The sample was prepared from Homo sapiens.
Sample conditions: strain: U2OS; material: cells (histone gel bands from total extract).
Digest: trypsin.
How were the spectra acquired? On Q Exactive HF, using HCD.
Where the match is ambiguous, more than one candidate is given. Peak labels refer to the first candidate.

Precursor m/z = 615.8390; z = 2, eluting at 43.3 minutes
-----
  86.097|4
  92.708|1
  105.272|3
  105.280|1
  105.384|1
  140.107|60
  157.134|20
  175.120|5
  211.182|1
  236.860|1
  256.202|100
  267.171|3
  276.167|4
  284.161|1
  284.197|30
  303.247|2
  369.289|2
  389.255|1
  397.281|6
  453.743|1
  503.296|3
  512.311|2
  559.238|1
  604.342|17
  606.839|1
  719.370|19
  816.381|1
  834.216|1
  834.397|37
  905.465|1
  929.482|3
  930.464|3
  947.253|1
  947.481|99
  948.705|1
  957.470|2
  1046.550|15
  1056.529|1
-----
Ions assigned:
175.120 y1 +R
276.167 y2 +T
389.255 y3 +I
503.296 y4 +N
604.342 y5 +T
719.370 y6 +D
834.397 y7 +D
947.481 y8 +I
1046.550 y9 +V
284.197 b2 +K[Propionyl]V
397.281 b3 +I
512.311 b4 +D
816.381 y7-18
930.464 y8-17
267.171 b2-17
157.134 a1
256.202 a2
369.289 a3
606.839 parent-18^2
86.097 imm L/I
Likeliest peptide: K[Propionyl]VIDDTNITR
ID confidence: 85%
Modifications: propionylation on K1 | Theoretical neutral mass: 1229.6616 Da | Error: +1.5 ppm | Share of listed intensity explained: 81% | Bond coverage: 9 of 9 | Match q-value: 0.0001 | Protein: Keratin, type I cytoskeletal 18 (KRT18, P05783)